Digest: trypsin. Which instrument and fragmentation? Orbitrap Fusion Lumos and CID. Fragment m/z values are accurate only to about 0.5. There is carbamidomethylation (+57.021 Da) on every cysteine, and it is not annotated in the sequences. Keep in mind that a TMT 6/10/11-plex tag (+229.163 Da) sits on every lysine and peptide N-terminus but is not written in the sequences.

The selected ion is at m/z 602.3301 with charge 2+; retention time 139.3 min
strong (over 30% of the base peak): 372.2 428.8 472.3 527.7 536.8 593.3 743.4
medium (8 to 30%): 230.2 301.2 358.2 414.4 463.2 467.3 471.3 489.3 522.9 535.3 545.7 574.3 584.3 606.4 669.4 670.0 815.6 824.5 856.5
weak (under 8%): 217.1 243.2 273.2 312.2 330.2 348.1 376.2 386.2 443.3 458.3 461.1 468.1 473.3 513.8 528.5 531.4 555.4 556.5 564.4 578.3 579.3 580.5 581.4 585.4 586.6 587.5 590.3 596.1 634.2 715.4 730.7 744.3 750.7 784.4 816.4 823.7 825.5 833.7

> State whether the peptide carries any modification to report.
No, none to report.

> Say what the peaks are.
| m/z | ion |
|---|---|
| 348.1 | y3 |
| 669.4 | y6 |
| 535.3 | b3 |
| 606.4 | b4 |
| 743.4 | b5 |
| 372.2 | b5(2+) |
| 856.5 | b6 |
| 428.8 | b6(2+) |
| 472.3 | b7(2+) |
| 536.8 | b8(2+) |
| 243.2 | y2-H2O |
| 330.2 | y3-H2O |
| 443.3 | y4-H2O |
| 578.3 | a4 |
| 715.4 | a5 |
| 593.3 | prec-H2O(2+) |
| 744.3 | b5 13C |

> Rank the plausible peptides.
GTFAHLSEL - 99%

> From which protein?
Hemoglobin subunit beta-2 (P11517), residues 84 to 92 (not unique: other genes encoding it, 2).

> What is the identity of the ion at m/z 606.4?
Peak m/z 606.4 -> b4: the first 4 residues (GTFA), charge 1+.